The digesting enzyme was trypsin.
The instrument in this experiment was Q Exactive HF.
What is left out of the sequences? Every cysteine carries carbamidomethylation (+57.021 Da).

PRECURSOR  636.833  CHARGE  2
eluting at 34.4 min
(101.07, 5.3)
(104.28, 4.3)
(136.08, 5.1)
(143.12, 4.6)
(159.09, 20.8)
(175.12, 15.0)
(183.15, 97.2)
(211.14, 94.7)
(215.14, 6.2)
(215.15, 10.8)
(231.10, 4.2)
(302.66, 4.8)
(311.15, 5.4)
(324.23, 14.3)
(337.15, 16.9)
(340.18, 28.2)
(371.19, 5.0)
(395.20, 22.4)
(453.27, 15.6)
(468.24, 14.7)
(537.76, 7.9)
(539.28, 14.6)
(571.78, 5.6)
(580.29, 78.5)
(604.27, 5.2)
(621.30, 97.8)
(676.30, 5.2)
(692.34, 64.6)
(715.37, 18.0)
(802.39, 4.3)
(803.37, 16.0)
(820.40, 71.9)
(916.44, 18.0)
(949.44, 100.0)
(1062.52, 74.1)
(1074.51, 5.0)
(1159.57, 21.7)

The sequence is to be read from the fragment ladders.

Given a precursor m/z of 636.833 and a charge of 2+, the neutral mass equals 1271.651 Da.

y series, C-terminal residue first, counted from water plus a proton (19.018):
y1 175.12: +156.10 = R
y3 395.20: +220.08 = possibly G + Y (order not shown)
y5 621.30: +226.10 = possibly E + P (order not shown)
y6 692.34: +71.04 = A
y7 820.40: +128.06 = Q
y8 949.44: +129.04 = E
y9 1062.52: +113.08 = L/I
y10 1159.57: +97.05 = P
Step from the last y ion to MH+: 113.09 = L/I

b ladder (N-terminus first), start = proton (1.007):
b2 211.14: +210.13 = possibly L/I + P (order not shown)
b3 324.23: +113.09 = L/I
b4 453.27: +129.04 = E

Result: LPLEQA[226.10 Da][220.08 Da]R, incomplete where a mass is shown. Read L as L or I.

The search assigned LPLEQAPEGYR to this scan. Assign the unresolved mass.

PE accounts for the 226.10 gap (calc. 226.095).
GY accounts for the 220.08 gap (calc. 220.085).
Total: 1271.651 Da calculated, 1271.651 Da from the precursor.

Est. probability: 0.99
Peak annotations: y1 175.12, y3 395.20, y5 621.30, y5++ 311.15, y6 692.34, y7 820.40, y8 949.44, y9 1062.52, y10 1159.57, y10++ 580.29, b2 211.14, b3 324.23, b4 453.27, y5-NH3 604.27, y7-NH3 803.37, y10-NH3++ 571.78, a2 183.15, internal-PLE 340.18, internal-LEQ 371.19, internal-PLEQ 468.24, internal-PLEQA 539.28, imm Q 101.07, imm Y 136.08